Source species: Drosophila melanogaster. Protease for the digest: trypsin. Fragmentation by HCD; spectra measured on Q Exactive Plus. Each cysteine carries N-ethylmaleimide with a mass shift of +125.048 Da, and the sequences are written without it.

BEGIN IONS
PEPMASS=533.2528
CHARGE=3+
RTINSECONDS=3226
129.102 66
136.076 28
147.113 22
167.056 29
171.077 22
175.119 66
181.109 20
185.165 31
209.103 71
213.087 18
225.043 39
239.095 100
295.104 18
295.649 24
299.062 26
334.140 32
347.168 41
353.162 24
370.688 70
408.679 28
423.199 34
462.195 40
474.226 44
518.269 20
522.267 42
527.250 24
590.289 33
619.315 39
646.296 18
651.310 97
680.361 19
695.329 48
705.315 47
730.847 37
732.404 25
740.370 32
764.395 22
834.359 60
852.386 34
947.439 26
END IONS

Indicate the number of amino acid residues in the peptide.
14 amino acid residues.

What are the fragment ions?
175.119 is y1 +R, 347.168 is y3 +GD, 462.195 is y4 +D, 590.289 is y5 +K, 295.649 is y5^2+, 705.315 is y6 +D, 353.162 is y6^2+, 834.359 is y7 +E, 947.439 is y8 +I, 474.226 is y8^2+, 695.329 is y12^2+, 730.847 is y13^2+ +A, 209.103 is b2 +HA, 423.199 is b4 +VD, 522.267 is b5 +V, 651.310 is b6 +E, 764.395 is b7 +I, 408.679 is y7-18^2+, 646.296 is b12-17^2+, 181.109 is a2, 527.250 is p-18^3+

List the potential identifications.
HAVDVEIEDKDGDR
ID confidence: 0.99

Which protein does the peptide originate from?
E3 ubiquitin-protein ligase mind-bomb (mib1, Q9VUX2), residues 590 to 603.